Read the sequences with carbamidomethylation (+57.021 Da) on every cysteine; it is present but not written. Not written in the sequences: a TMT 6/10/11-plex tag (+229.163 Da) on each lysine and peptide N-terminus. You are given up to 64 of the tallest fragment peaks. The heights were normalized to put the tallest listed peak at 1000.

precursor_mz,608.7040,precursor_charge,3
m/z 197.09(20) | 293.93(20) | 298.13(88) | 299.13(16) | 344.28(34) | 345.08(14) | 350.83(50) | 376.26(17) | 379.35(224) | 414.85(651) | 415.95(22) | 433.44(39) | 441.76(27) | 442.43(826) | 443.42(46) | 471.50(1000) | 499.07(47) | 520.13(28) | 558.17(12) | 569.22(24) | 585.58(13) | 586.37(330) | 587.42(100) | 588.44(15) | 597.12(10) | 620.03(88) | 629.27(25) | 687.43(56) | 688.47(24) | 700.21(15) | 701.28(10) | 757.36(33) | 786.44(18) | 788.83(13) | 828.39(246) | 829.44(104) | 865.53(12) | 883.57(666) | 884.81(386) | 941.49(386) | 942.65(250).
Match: DAAAAAGAIPVTPIK
Assignment confidence: almost certain, 99%
Chemical formula: C77[13C]8H144N18[15N]2O23 | Precursor mass error: -1.1 ppm | Matched intensity: 85% | Backbone bonds with an ion: 7 of 14 | Observed mass: 1823.090 Da
Fragment annotation:
m/z 293.93: y3^2+
m/z 344.28: y4^2+
m/z 376.26: y1
m/z 379.35: b7^2+
m/z 414.85: b8^2+
m/z 442.43: y6^2+
m/z 471.50: b9^2+
m/z 499.07: y7^2+
m/z 586.37: y3
m/z 587.42: y3 isotope
m/z 620.03: b12^2+
m/z 629.27: b5
m/z 687.43: y4
m/z 688.47: y4 isotope
m/z 757.36: b7
m/z 828.39: b8
m/z 829.44: b8 isotope
m/z 883.57: y6
m/z 941.49: b9
m/z 942.65: b9 isotope

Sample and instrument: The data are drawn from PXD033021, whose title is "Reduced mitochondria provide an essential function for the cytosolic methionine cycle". This sample is of Paratrimastix pyriformis origin. Sample conditions: material: cells; tmt channels: differential centrifugation subcellular fractions (LOPIT). The enzyme used for digestion was trypsin. MS/MS on Orbitrap Fusion, fragmentation by CID. MS2 resolution: low (0.5 m/z tolerance).